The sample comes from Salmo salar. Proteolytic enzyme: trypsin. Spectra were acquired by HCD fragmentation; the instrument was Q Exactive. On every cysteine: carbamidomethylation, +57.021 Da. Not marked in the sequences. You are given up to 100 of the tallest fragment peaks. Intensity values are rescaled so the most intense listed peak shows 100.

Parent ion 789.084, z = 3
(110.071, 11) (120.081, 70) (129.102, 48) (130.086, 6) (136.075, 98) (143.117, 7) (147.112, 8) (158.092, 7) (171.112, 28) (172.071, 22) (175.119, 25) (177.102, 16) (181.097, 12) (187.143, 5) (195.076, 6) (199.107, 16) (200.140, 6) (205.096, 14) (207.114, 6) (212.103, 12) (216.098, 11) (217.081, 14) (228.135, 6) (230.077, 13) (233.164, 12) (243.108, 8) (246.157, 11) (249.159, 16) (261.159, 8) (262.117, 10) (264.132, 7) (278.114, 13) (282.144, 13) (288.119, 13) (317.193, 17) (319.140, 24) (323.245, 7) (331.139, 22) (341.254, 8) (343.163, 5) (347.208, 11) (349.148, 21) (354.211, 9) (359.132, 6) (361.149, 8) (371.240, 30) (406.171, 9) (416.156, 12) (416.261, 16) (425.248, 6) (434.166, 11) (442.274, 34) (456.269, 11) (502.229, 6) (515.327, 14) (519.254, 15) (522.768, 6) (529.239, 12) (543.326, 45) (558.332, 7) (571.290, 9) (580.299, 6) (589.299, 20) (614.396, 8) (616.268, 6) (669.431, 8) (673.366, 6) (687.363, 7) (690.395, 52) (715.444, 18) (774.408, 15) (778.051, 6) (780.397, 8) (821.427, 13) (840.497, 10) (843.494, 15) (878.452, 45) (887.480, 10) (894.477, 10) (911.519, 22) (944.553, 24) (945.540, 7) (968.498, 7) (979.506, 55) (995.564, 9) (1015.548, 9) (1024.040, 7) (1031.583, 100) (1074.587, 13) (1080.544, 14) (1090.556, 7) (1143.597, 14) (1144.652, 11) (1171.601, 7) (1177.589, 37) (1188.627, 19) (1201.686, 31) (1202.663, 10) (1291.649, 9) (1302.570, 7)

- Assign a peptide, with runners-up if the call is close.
  1. KVITNIGNAYNPTTGMFTAPVR (almost certain, 99%)

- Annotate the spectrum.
  * 175.12 = y1
* 371.24 = y3
* 442.27 = y4
* 543.33 = y5
* 690.40 = y6
* 821.43 = y7
* 878.45 = y8
* 979.51 = y9
* 1080.54 = y10
* 1177.59 = y11
* 589.30 = y11^2+
* 1291.65 = y12
* 341.25 = b3
* 669.43 = b6
* 840.50 = b8
* 911.52 = b9
* 456.27 = b9^2+
* 1074.59 = b10
* 1188.63 = b11
* 158.09 = y1-NH3
* 354.21 = y3-NH3
* 425.25 = y4-NH3
* 673.37 = y6-NH3
* 580.30 = y11-H2O^2+
* 323.25 = b3-H2O
* 1171.60 = b11-NH3
* 143.12 = IG-CO internal
* 171.11 = IG internal
* 172.07 = GN internal
* 181.10 = PT-H2O internal
* 199.11 = PT internal
* 200.14 = NI-CO internal
* 212.10 = NP internal
* 216.10 = TN internal
* 228.14 = NI internal
* 243.11 = GNA internal
* 278.11 = YN internal
* 349.15 = NAY internal
* 406.17 = GNAY internal
* 120.08 = immonium F
* 136.08 = immonium Y

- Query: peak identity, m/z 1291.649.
  The peak at m/z 1291.649 is the ion y12, which here means the last 12 residues (NPTTGMFTAPVR), charge 1+.